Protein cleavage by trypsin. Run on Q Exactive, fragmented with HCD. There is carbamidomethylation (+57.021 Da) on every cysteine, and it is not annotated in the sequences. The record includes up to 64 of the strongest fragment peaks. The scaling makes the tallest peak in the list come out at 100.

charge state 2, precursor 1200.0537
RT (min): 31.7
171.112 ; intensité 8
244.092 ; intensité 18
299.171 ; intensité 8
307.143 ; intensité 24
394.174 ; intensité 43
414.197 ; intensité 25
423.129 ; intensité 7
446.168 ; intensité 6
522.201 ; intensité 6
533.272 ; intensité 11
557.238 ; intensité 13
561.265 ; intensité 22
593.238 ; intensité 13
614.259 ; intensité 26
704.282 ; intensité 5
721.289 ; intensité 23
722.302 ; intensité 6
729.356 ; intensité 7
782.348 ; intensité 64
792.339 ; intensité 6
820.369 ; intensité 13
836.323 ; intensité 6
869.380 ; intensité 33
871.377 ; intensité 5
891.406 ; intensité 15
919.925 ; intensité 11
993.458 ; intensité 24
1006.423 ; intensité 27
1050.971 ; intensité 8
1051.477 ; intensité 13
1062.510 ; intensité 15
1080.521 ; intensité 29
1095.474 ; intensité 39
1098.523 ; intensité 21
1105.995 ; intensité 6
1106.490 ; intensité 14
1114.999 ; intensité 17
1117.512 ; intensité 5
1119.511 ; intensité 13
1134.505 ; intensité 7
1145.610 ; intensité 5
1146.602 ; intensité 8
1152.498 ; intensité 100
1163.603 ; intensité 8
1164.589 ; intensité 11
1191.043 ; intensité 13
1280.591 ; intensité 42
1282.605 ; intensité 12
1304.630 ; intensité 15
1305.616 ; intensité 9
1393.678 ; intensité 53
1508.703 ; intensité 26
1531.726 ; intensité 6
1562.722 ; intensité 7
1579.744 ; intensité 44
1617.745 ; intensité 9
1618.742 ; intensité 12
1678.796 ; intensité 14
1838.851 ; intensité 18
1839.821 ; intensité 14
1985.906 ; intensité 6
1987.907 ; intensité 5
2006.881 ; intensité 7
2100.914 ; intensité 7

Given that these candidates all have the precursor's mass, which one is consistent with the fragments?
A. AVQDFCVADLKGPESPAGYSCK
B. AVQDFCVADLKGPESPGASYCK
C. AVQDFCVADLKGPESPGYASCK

The answer is A. Counting the matched b and y ions gives 31 for A, 29 for B and 29 for C.

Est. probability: 0.99
Fragment ions: b2 (171.112), internal-QD (244.092), b3 (299.171), y2 (307.143), y3 (394.174), b4 (414.197), internal-DFC (423.129), internal-CVAD (446.168), internal-DFCV (522.201), a5 (533.272), y4 (557.238), b5 (561.265), y5 (614.259), b6 (721.289), y7 (782.348), b7 (820.369), y8 (869.380), b8 (891.406), y17++ (919.925), y18++ (993.458), b9 (1006.423), y19++ (1050.971), y19++ isotope (1051.477), y10 (1095.474), y20-H2O++ (1105.995), y20-NH3++ (1106.490), y20++ (1114.999), b10 (1119.511), y11 (1152.498), prec-H2O++ (1191.043), y12 (1280.591), b12 (1304.630), y13 (1393.678), y14 (1508.703), y15-NH3 (1562.722), y15 (1579.744), b15 (1617.745), b15 isotope (1618.742), y16 (1678.796), y17 (1838.851), y18 (1985.906), b19-H2O (1987.907), y19 (2100.914)